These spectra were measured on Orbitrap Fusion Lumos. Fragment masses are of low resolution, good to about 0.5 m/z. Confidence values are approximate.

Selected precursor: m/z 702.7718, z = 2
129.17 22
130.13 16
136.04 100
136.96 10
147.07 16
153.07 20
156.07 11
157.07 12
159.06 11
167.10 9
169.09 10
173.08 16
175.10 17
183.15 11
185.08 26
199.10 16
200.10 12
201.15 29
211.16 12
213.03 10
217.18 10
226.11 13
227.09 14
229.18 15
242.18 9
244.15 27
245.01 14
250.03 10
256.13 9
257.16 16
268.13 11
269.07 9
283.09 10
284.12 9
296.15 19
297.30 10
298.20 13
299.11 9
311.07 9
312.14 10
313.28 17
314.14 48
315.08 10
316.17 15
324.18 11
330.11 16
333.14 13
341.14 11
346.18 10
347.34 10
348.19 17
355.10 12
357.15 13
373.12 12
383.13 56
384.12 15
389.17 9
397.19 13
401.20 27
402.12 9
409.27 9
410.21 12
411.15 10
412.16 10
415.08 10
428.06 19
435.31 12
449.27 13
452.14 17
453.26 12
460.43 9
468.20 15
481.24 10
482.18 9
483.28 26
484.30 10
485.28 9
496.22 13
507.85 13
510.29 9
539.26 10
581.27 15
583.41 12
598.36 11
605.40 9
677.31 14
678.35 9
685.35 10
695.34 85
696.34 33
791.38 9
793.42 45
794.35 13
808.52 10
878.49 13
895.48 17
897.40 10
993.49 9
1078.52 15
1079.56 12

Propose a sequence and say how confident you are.
S(ph)DESLPDGLS(ph)PK [99%]

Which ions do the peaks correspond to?
ion	m/z
y1	147.07
b2-H3PO4	185.08
y2	244.15
b2	283.09
y3-H3PO4	313.28
b3-H3PO4	314.14
b4-H3PO4	401.20
b4-H3PO4 isotope	402.12
y5-H3PO4	483.28
y5-H3PO4 isotope	484.30
y5	581.27
y6-H3PO4	598.36
y7-H3PO4	695.34
y6	696.34
y7	793.42
y7 isotope	794.35
y8-H3PO4	808.52
y9-H3PO4	895.48
y9	993.49

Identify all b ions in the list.
b2.